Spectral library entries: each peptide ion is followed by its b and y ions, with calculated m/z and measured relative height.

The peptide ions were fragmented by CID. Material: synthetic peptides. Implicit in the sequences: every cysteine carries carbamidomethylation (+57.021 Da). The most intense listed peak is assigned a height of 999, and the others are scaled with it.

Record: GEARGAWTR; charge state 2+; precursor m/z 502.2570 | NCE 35
175.119	186	y1
187.071	54	b2
236.119	8	b5^2
258.108	132	b3
267.145	14	y4^2
271.638	91	b6^2
276.167	404	y2
364.677	70	b7^2
409.225	74	y7^2
414.210	70	b4
415.201	86	b8^2
462.246	152	y3
471.231	999	b5
473.746	279	y8^2
533.283	39	y4
542.268	81	b6
590.305	80	y5
728.347	762	b7
746.406	25	y6
817.443	43	y7
829.395	127	b8

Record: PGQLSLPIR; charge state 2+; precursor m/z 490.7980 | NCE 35
155.081	41	b2
175.119	50	y1
283.140	501	b3
288.203	13	y2
293.190	2	y5^2
349.732	2	y6^2
385.256	565	y3
396.224	368	b4
413.761	65	y7^2
442.272	3	y8^2
483.256	114	b5
498.340	269	y4
585.372	999	y5
596.340	116	b6
693.393	6	b7
698.456	576	y6
806.477	46	b8
826.515	144	y7
883.536	210	y8

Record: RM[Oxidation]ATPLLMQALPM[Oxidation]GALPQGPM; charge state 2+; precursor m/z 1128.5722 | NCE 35
375.181	4	b3
432.191	8	y4
476.229	42	b4
529.244	467	y5
565.296	2	b10^2
573.281	2	b5
642.328	90	y6
670.365	9	b12^2
686.365	38	b6
713.365	5	y7
770.387	22	y8
772.393	7	b14^2
799.449	79	b7
864.454	64	b16^2
912.980	13	b17^2
917.422	15	y9
930.490	110	b8
977.010	119	b18^2
1005.520	159	b19^2
1014.475	999	y10
1054.047	31	b20^2
1058.549	83	b9
1198.596	39	y12
1242.670	904	b11
1326.654	61	y13
1339.723	7	b12
1457.695	55	y14
1486.758	26	b13
1543.779	10	b14
1570.779	20	y15
1614.816	81	b15
1727.901	544	b16
1780.916	55	y17
1824.953	2	b17
1881.964	5	y18
1953.001	5	y19
1953.012	5	b18

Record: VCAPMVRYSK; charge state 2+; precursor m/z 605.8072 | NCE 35
234.145	20	y2
260.106	160	b2
331.143	120	b3
392.213	212	y6^2
397.208	57	y3
428.196	35	b4
476.258	465	y8^2
489.238	40	b8^2
532.754	95	b9^2
553.309	168	y4
556.273	327	y9^2
559.237	253	b5
652.378	39	y5
658.305	55	b6
783.418	64	y6
814.406	56	b7
880.471	999	y7
951.508	734	y8
977.470	56	b8
1064.502	154	b9
1111.539	24	y9

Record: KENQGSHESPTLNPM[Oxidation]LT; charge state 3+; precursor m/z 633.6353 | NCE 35
233.150	51	y2
258.145	5	b2
279.138	10	b5^2
322.654	2	b6^2
372.188	9	b3
380.185	8	y3
391.183	23	b7^2
455.704	104	b8^2
477.238	201	y4
499.220	196	b9^2
500.246	23	b4
591.281	93	y5
598.271	78	b11^2
644.300	13	b6
654.813	193	b12^2
700.330	16	y13^2
704.365	19	y6
711.834	832	b13^2
760.360	27	b14^2
781.359	21	b7
805.412	4	y7
821.380	12	y15^2
833.878	999	b15^2
885.902	27	y16^2
890.420	380	b16^2
902.465	11	y8
910.401	16	b8
989.497	4	y9
997.433	20	b9
1094.486	3	b10
1118.540	3	y10
1422.661	1	b13

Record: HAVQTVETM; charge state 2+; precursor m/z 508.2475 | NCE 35
150.058	131	y1
209.103	18	b2
251.106	457	y2
269.143	7	b5^2
308.172	26	b3
318.677	11	b6^2
380.149	369	y3
436.230	71	b4
479.217	131	y4
537.278	39	b5
580.265	98	y5
636.346	574	b6
708.323	21	y6
765.389	999	b7
807.392	11	y7
866.437	377	b8
878.429	3	y8

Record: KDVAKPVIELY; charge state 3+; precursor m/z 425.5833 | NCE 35
172.102	1	b3^2
182.081	145	y1
207.621	1	b4^2
244.129	6	b2
271.668	3	b5^2
295.165	23	y2
320.195	1	b6^2
343.198	6	b3
369.729	8	b7^2
414.235	27	b4
426.271	1	b8^2
431.258	1	y7^2
466.776	1	y8^2
490.792	51	b9^2
537.292	4	y4
542.330	4	b5
547.334	999	b10^2
636.360	1	y5
639.382	1	b6
733.413	2	y6
738.451	1	b7
851.535	3	b8
861.508	1	y7
932.545	1	y8
980.578	1	b9

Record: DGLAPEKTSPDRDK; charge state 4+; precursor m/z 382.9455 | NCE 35
140.085	1	y3^3
147.113	6	y1
173.056	26	b2
178.427	1	y4^3
209.624	12	y3^2
262.140	1	y2
267.138	1	y4^2
273.472	1	y7^3
286.140	23	b3
315.664	17	y5^2
316.170	17	y8^3
356.187	5	b7^2
357.177	7	b4
359.180	15	y6^2
359.184	15	y9^3
391.535	306	y10^3
406.711	1	b8^2
409.704	40	y7^2
415.214	999	y11^3
418.241	4	y3
423.214	2	b12^3
450.227	6	b9^2
452.909	242	y12^3
461.556	5	b13^3
471.916	87	y13^3
473.751	15	y8^2
498.753	19	b10^2
533.268	2	y4
538.273	12	y9^2
556.267	1	b11^2
583.272	1	b6
586.799	82	y10^2
622.318	8	y11^2
630.321	3	y5
634.318	2	b12^2
707.370	1	y13^2
717.353	1	y6
812.415	1	b8
818.400	1	y7
899.447	1	b9

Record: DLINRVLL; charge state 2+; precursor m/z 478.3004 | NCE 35
229.118	238	b2
245.186	267	y2
306.677	2	b5^2
307.703	1	y5^2
342.202	175	b3
344.254	30	y3
356.211	117	b6^2
364.245	173	y6^2
412.753	999	b7^2
420.787	16	y7^2
456.245	30	b4
500.355	43	y4
612.346	93	b5
614.398	486	y5
711.415	748	b6
727.482	443	y6
824.499	707	b7
840.567	1	y7

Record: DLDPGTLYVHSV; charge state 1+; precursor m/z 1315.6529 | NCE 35
441.198	13	b4
441.246	13	y4
599.267	4	b6
604.309	32	y5
712.351	15	b7
717.393	12	y6
818.441	7	y7
875.415	75	b8
875.462	75	y8
972.515	999	y9
974.483	179	b9
1087.542	21	y10
1111.542	160	b10
1198.574	141	b11
1200.626	78	y11